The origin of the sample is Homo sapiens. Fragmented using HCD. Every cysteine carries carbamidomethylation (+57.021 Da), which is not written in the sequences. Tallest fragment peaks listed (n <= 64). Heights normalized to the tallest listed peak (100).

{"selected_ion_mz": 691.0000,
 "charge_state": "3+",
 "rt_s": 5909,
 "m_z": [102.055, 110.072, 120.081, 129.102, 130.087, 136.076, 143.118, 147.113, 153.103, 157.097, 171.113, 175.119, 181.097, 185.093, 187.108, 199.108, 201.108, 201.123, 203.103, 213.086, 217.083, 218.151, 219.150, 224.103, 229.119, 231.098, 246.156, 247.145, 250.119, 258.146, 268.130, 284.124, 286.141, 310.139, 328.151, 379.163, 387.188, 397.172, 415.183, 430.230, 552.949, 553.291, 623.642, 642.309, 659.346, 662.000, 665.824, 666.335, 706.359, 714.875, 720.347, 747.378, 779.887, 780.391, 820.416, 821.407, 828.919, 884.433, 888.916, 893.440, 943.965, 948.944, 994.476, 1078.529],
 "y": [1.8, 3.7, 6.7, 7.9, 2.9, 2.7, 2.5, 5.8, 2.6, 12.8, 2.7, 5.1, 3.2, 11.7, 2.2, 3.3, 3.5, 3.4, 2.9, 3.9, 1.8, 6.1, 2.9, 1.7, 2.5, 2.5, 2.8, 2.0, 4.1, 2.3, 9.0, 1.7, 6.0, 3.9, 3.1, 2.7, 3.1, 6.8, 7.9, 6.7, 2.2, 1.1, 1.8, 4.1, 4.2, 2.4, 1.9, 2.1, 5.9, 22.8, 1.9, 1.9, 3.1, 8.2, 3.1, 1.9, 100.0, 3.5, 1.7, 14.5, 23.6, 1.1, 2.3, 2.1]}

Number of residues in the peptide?
Its length is 19 residues.

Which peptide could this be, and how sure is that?
SPTEPMPPRGSLTGVQTCR
How sure: 0.90

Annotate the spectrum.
{"y1 +R": 175.119, "y6": 720.347, "y10": 1078.529, "y13++ +PPR": 714.875, "y14++ +M": 780.391, "y15++ +P": 828.919, "y16++ +E": 893.440, "y17++ +T": 943.965, "y18+++ +P": 662.000, "b2 +SP": 185.093, "b3 +T": 286.141, "b4 +E": 415.183, "b18++": 948.944, "y13-NH3++": 706.359, "y15-NH3++": 820.416, "y16-H2O++": 884.433, "b3-H2O": 268.130, "b4-H2O": 397.172, "a2": 157.097, "a3": 258.146, "a4": 387.188, "int(PT-CO)": 171.113, "int(PT-H2O)": 181.097, "int(PT)": 199.108, "int(SL)": 201.123, "int(TE-CO)": 203.103, "int(TE-H2O)": 213.086, "int(TE)": 231.098, "int(PTE-H2O)": 310.139, "int(PTE)": 328.151, "Imm-E": 102.055}